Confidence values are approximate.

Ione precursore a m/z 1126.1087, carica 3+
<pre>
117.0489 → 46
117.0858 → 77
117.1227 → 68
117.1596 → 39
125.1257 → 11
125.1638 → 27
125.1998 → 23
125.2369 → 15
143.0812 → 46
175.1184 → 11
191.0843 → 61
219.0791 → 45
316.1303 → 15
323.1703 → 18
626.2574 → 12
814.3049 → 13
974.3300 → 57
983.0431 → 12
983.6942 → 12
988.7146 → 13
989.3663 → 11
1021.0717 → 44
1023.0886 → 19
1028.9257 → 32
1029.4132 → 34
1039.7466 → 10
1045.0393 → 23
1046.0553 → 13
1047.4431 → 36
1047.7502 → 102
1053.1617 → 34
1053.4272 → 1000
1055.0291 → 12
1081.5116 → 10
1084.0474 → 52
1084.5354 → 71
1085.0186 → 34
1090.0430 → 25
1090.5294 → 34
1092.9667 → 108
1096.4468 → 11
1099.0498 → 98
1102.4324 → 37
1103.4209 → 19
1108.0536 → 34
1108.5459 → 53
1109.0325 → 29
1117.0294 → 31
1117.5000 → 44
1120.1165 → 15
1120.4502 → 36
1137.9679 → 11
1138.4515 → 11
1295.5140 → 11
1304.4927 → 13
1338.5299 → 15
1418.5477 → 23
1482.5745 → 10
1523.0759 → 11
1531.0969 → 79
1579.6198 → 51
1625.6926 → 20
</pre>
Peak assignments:
175.12	y1
191.08	a2
219.08	b2
316.13	b3
814.30	y6
1021.07	y24+++
1053.43	y25+++
1092.97	y17++
1102.43	y8
1120.12	parent-H2O+++
1120.45	parent-NH3+++
1137.97	b19++
1304.49	y10
1338.53	y21++
1418.55	y22++
1482.57	y23++
1531.10	y24++
1579.62	y25++
Best hit: SMPPQC(cam)SC(cam)EDIRLNSC(cam)HSDC(cam)KSC(cam)MC(cam)TR 90%
Modified residues: carbamidomethylation on C6, carbamidomethylation on C8, carbamidomethylation on C16, carbamidomethylation on C20, carbamidomethylation on C23 and carbamidomethylation on C25
Chemical formula: C127H210N44O48S8
Explained intensity: 53%
Bonds covered: 10 of 26
Measured neutral mass: 3375.304 Da

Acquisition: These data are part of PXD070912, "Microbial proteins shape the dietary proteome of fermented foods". Sample conditions: material: tempeh; extract: SDS lysate, S-Trap tryptic peptides. Proteolytic enzyme: trypsin. Instrument: Orbitrap Exploris 480; fragmentation: HCD.